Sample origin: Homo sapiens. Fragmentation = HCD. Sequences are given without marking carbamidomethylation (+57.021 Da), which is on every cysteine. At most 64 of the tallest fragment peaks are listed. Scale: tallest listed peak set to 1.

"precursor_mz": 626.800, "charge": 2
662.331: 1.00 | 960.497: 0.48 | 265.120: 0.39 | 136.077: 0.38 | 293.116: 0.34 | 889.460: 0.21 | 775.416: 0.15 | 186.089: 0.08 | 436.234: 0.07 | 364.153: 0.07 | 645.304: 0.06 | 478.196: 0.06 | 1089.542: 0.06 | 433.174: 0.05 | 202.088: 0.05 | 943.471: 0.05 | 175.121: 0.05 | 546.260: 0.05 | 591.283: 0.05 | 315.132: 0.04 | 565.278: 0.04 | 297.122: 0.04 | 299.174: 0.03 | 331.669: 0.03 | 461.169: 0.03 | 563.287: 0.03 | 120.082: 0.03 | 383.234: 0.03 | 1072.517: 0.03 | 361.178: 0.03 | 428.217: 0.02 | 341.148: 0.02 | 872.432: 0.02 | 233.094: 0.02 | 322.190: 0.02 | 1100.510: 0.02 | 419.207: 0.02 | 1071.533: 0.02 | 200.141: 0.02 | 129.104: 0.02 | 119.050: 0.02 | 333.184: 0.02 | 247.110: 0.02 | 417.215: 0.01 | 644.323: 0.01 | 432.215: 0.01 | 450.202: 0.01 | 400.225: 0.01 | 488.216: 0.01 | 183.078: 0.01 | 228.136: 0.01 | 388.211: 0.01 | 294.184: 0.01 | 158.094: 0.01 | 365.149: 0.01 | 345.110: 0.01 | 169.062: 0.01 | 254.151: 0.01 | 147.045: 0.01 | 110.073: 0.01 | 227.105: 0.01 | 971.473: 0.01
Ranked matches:
1. YEANLPENFR (99%)
PTMs: none
Formula: C56H81N15O18
Matched intensity: 90%
Backbone bonds with an ion: 9 of 9
Observed mass: 1251.585 Da
Residues the ladder does not order: none
Marked peaks:
662.331: 1.00 y5 | 960.497: 0.48 y8 | 265.120: 0.39 a2 | 136.077: 0.38 imm. Y | 293.116: 0.34 b2 | 889.460: 0.21 y7 | 775.416: 0.15 y6 | 186.089: 0.08 AN internal | 436.234: 0.07 y3 | 364.153: 0.07 b3 | 645.304: 0.06 y5-NH3 | 478.196: 0.06 b4 | 1089.542: 0.06 y9 | 433.174: 0.05 unassigned | 202.088: 0.05 unassigned | 943.471: 0.05 y8-NH3 | 175.121: 0.05 y1 | 546.260: 0.05 unassigned | 591.283: 0.05 b5 | 315.132: 0.04 EAN internal | 565.278: 0.04 y4 | 297.122: 0.04 EAN-H2O internal | 299.174: 0.03 ANL internal | 331.669: 0.03 y5^2 | 461.169: 0.03 b4-NH3 | 563.287: 0.03 a5 | 120.082: 0.03 imm. F | 383.234: 0.03 unassigned | 1072.517: 0.03 y9-NH3 | 361.178: 0.03 unassigned | 428.217: 0.02 EANL internal | 341.148: 0.02 PEN internal | 872.432: 0.02 y7-NH3 | 233.094: 0.02 unassigned | 322.190: 0.02 y2 | 1100.510: 0.02 unassigned | 419.207: 0.02 y3-NH3 | 1071.533: 0.02 y9-H2O | 200.141: 0.02 NL-CO internal | 129.104: 0.02 unassigned | 119.050: 0.02 unassigned | 333.184: 0.02 unassigned | 247.110: 0.02 unassigned | 417.215: 0.01 unassigned | 644.323: 0.01 y5-H2O | 432.215: 0.01 unassigned | 450.202: 0.01 a4 | 400.225: 0.01 unassigned | 488.216: 0.01 PENF internal | 183.078: 0.01 unassigned | 228.136: 0.01 NL internal | 388.211: 0.01 y6^2 | 294.184: 0.01 unassigned | 158.094: 0.01 y1-NH3 | 365.149: 0.01 unassigned | 345.110: 0.01 unassigned | 169.062: 0.01 unassigned | 254.151: 0.01 unassigned | 147.045: 0.01 unassigned | 110.073: 0.01 unassigned | 227.105: 0.01 PE internal | 971.473: 0.01 unassigned